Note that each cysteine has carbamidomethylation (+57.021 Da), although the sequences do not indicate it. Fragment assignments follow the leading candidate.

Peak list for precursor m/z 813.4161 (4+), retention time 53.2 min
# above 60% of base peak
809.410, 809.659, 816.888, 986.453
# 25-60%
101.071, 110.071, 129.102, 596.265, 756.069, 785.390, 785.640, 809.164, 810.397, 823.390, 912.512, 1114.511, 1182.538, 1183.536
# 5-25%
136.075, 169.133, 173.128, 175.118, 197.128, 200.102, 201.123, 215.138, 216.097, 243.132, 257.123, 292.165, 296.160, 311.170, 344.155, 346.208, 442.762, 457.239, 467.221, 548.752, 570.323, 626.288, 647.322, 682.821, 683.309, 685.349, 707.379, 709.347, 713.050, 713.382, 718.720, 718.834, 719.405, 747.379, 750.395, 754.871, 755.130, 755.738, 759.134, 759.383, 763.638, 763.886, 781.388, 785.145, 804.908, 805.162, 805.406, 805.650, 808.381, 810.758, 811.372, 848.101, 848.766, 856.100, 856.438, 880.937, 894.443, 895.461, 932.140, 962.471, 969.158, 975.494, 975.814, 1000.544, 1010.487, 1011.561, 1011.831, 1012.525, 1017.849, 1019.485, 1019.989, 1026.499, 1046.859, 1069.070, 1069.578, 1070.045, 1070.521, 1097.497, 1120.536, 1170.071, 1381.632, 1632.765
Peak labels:
175.118,y1 +R
467.221,y3 +YE
596.265,y4 +E
709.347,y5 +I
823.390,y6 +N
986.453,y7 +Y
1114.511,y8 +Q
626.288,y9++ +H
683.309,y10++ +N
718.834,y11++ +A
1632.765,y13 +PV
816.888,y13++
880.937,y14++ +K
962.471,y15++ +Y
1019.485,y16++ +N
1120.536,y18++ +TT
1170.071,y19++ +V
856.100,y21+++ +KV
894.443,y22+++ +D
932.140,y23+++ +L
785.145,y26++++ +SQQ
201.123,b2 +LS
457.239,b4 +QQ
570.323,b5 +L
685.349,b6 +D
912.512,b8 +KV
1000.544,b18++
1069.070,b19++ +H
713.050,b19+++
755.738,b20+++ +Q
848.101,b22+++ +YN
548.752,y8-H2O++
808.381,y13-NH3++
1010.487,y16-H2O++
311.170,b3-H2O
173.128,a2
809.164,p-NH3++++
169.133,internal PV-CO
197.128,internal PV
215.138,internal IE-CO
216.097,internal SQ
243.132,internal IE
257.123,internal QQ
292.165,internal YK
344.155,internal SQQ
647.322,internal PVANHQ
101.071,immonium Q
110.071,immonium H
136.075,immonium Y
713.382,b19+++ M+1
756.069,b20+++ M+1
785.390,y26++++ M+1
785.640,y26++++ M+2
809.410,p-NH3++++ M+1
809.659,p-NH3++++ M+2
856.438,y21+++ M+1
1019.989,y16++ M+1
1069.578,b19++ M+1
Potential peptides:
- LSQQLDKVVTTNYKPVANHQYNIEYER, very high
Mods: none | Calculated mass: 3249.6418 Da | Precursor error: -2.0 ppm | Matched intensity: 68% | Bond coverage: 21 of 26 | Measured neutral mass: 3249.635 Da | Order not shown by the fragments: K7-V8, P15-V16, Y25-E26

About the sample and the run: Material from Homo sapiens was analysed. Sample conditions: extract: whole proteome; method: triplex SILAC (light/medium/heavy), basic reversed-phase fractionation, Q Exactive; silac mix: light lenalidomide 1 uM, medium lenalidomide 10 uM, heavy DMSO; fraction: 12. The digestion used trypsin. The data were collected using HCD fragmentation.